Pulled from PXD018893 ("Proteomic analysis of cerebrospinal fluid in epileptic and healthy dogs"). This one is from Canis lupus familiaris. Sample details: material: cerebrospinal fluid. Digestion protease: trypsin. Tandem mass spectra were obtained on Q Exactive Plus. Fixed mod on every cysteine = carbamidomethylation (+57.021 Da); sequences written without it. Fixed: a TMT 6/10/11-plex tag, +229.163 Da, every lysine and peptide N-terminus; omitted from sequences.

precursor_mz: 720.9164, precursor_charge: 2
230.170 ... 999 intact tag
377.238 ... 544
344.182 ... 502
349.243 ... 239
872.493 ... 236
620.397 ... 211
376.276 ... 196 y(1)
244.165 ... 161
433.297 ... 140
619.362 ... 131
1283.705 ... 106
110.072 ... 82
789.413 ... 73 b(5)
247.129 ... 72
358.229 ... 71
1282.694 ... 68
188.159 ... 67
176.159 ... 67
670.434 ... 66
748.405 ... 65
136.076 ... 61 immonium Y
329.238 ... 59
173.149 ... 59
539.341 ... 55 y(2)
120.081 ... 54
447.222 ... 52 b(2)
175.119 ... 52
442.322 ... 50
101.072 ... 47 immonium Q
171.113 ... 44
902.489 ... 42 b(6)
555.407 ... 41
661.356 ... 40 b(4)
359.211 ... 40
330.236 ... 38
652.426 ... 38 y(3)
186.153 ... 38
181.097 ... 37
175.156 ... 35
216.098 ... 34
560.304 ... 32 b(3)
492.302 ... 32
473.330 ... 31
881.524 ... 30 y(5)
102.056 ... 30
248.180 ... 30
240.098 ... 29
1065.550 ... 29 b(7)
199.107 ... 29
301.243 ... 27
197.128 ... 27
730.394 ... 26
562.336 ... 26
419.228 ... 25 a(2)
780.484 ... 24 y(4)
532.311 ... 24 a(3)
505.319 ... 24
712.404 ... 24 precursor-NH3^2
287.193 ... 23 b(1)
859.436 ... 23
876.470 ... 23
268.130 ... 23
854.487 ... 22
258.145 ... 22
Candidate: GCLTQLYK, probability 90%
Calculated mass: 1439.8212 Da; Error: -2.1 ppm; Precursor neutral mass: 1439.818 Da; Order not shown by the fragments: none